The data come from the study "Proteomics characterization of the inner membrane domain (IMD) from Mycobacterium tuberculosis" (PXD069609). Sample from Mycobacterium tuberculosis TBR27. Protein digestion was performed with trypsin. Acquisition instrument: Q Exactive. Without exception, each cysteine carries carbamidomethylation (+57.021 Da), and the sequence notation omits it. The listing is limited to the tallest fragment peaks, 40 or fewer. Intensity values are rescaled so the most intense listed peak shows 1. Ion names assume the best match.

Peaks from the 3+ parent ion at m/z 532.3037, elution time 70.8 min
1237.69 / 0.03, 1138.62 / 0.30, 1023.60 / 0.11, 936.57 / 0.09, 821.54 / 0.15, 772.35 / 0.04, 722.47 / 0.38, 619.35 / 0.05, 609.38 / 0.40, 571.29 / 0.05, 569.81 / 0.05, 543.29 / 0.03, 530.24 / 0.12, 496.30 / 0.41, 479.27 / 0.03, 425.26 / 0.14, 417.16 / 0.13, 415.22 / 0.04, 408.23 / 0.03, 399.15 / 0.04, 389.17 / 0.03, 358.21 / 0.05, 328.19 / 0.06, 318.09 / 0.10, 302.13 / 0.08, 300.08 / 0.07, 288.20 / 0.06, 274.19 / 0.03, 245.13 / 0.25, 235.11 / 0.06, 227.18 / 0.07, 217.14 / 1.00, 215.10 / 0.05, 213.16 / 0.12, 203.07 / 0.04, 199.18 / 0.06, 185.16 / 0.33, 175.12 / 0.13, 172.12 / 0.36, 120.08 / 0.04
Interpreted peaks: 175.12: y1; 185.16: int LV-CO; 199.18: int IL-CO; 203.07: int DS; 213.16: int LV; 215.10: int VD; 217.14: a2; 227.18: int IL; 245.13: b2; 288.20: y2; 300.08: int DSD-H2O; 302.13: int VDS; 318.09: int DSD; 328.19: int LVD; 358.21: b3; 408.23: y3-NH3; 415.22: int LVDS; 417.16: int VDSD; 425.26: y3; 479.27: y4-NH3; 496.30: y4; 569.81: y10^2; 609.38: y5; 619.35: y11^2; 722.47: y6; 821.54: y7; 936.57: y8; 1023.60: y9; 1138.62: y10; 1237.69: y11
Leading candidate: MILVDSDVLIAHLR
Confidence: 0.99
Explained intensity: 86%; Cleavages seen: 12 of 13; Protein's organism: Mycobacterium tuberculosis; Order taken from the database: M1-I2